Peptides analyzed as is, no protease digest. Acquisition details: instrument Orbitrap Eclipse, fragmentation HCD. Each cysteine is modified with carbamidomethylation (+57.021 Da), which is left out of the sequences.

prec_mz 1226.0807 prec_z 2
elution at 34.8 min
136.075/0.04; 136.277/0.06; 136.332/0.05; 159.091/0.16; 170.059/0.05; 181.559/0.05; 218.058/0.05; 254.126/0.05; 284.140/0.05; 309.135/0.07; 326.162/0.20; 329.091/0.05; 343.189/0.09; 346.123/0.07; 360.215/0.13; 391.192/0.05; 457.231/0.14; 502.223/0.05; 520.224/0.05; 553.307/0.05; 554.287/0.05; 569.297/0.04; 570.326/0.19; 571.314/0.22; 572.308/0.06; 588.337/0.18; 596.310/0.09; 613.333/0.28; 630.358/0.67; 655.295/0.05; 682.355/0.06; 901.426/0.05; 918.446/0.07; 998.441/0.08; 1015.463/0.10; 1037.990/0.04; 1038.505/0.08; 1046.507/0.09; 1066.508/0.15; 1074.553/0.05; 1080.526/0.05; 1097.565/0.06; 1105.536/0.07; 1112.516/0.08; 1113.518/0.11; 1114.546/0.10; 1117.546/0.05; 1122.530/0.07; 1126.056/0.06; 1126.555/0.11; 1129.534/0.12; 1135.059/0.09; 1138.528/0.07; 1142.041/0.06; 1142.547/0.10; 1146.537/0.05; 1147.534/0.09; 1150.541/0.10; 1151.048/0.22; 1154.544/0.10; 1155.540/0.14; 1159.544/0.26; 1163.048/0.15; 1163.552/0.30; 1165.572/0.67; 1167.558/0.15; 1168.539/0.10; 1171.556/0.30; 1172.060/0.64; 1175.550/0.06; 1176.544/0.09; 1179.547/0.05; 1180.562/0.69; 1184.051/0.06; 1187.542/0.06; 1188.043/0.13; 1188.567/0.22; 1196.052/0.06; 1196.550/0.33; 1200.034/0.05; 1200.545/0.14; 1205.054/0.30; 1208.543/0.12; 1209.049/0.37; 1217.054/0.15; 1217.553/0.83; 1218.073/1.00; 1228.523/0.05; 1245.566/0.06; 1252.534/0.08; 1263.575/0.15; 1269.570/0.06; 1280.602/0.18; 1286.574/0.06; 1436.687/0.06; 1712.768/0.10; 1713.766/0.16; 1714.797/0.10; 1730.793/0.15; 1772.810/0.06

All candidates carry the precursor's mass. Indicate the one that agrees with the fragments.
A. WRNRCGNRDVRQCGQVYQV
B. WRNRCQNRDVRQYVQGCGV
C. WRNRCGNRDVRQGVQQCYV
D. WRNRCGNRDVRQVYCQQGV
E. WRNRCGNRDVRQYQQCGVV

B

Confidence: almost certain, 99%
Peaks accounted for:
m/z 136.075: imm. Y
m/z 159.091: imm. W
m/z 326.162: b2-NH3
m/z 343.189: b2
m/z 457.231: b3
m/z 520.224: y5
m/z 596.310: b4-NH3
m/z 613.333: b4
m/z 901.426: b6
m/z 998.441: b7-NH3
m/z 1015.463: b7
m/z 1066.508: y9
m/z 1154.544: b8-NH3
m/z 1155.540: b8-NH3 M+1
m/z 1165.572: y10
m/z 1167.558: b18²⁺
m/z 1171.556: b8
m/z 1217.553: precursor-NH3²⁺
m/z 1263.575: y11-NH3
m/z 1269.570: b9-NH3
m/z 1280.602: y11
m/z 1286.574: b9
m/z 1436.687: y12